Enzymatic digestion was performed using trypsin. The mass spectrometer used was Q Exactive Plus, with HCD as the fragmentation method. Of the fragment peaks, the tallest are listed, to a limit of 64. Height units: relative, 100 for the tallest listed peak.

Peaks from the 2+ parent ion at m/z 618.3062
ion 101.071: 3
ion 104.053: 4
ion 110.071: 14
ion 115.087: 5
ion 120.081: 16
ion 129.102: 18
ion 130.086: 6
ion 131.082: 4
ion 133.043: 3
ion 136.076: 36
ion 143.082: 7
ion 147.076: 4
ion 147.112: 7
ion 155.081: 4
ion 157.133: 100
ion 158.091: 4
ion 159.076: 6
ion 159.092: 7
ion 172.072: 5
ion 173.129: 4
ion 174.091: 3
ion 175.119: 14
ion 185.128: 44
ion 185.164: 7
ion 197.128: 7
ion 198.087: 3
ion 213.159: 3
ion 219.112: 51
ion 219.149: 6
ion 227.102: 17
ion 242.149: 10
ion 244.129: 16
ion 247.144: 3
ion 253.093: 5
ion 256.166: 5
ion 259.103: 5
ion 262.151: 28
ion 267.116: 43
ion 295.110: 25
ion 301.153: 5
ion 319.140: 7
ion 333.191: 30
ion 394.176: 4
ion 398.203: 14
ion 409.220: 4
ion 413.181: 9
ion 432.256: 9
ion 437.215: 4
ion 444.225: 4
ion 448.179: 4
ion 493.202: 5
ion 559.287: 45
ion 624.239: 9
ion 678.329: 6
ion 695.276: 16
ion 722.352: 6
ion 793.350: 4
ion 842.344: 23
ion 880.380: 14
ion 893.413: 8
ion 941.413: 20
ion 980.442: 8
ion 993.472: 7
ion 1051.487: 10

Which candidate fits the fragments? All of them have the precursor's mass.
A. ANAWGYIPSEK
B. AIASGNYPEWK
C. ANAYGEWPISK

Option: B; peptide: AIASGNYPEWK. Series b and y, matched ions: 1 for A, 9 for B and 1 for C.

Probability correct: 0.99
Ions assigned:
147.112	y1
333.191	y2
559.287	y4
722.352	y5
893.413	y7
980.442	y8
1051.487	y9
185.128	b2
256.166	b3
129.102	y1-H2O
130.086	y1-NH3
444.225	y3-H2O
157.133	a2
259.103	int. SGN
413.181	int. PEW
136.076	imm(Y)
159.092	imm(W)